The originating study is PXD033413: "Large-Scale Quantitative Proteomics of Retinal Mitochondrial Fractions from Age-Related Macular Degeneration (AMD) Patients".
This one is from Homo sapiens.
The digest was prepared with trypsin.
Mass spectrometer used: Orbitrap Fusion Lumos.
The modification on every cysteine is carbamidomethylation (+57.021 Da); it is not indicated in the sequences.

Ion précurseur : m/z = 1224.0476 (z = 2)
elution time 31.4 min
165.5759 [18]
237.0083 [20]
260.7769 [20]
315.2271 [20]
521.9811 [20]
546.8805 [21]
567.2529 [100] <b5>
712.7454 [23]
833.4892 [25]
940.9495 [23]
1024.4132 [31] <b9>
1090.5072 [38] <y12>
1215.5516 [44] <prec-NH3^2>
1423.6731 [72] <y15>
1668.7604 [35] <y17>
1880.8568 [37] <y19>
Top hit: HGKEDPDNMPHVGGNTWAGGTGGR
Probability: 60%
Lower-ranked matches: something unlisted (40%)